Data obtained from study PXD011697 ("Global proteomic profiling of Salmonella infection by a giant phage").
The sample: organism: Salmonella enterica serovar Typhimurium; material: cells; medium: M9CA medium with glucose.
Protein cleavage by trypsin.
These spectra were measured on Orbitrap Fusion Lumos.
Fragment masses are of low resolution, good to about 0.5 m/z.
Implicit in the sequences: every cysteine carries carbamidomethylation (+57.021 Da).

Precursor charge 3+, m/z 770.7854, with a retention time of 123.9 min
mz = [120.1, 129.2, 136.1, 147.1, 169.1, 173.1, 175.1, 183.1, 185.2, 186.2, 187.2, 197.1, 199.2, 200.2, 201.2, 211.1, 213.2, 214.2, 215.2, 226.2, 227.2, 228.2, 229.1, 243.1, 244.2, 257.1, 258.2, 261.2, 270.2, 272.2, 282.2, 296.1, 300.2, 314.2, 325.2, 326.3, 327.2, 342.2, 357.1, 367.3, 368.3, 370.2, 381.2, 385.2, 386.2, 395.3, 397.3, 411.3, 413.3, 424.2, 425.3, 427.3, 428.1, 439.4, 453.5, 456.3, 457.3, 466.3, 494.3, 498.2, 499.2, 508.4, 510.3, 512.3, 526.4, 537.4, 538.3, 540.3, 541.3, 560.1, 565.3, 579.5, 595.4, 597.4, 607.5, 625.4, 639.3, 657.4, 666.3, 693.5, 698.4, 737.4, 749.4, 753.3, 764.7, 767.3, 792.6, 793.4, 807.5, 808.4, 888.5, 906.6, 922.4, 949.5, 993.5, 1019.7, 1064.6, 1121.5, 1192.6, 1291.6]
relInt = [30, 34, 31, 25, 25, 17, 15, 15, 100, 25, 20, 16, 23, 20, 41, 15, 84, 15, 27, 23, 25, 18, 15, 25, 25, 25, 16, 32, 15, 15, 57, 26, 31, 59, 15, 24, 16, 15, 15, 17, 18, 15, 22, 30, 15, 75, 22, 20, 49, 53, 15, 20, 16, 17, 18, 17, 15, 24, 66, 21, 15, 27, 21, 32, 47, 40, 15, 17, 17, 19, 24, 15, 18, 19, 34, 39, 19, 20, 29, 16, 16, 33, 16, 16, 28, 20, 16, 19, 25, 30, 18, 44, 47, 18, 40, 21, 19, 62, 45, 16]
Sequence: VLSLLVPALLVAGAANAAEIYNK (99%)
Modifications: none; Bond coverage: 19 of 22; Order not fixed by the main ion series: V1-L2, P7-L9
Ion assignments: {"y1-H2O": 129.2, "immonium Y": 136.1, "y1": 147.1, "a2": 185.2, "b2": 213.2, "y2-H2O": 243.1, "y2": 261.2, "a3": 272.2, "b3-H2O": 282.2, "b3": 300.2, "b4-H2O": 395.3, "b4": 413.3, "y3": 424.2, "y3 isotope": 425.3, "b5-H2O": 508.4, "b5": 526.4, "y4": 537.4, "y4 isotope": 538.3, "b11++": 560.1, "b12++": 595.4, "b6-H2O": 607.5, "b6": 625.4, "y5": 666.3, "y6": 737.4, "y7": 808.4, "b9": 906.6, "y8": 922.4, "y19++": 949.5, "y9": 993.5, "b10": 1019.7, "y10": 1064.6, "y11": 1121.5, "y12": 1192.6, "y13": 1291.6}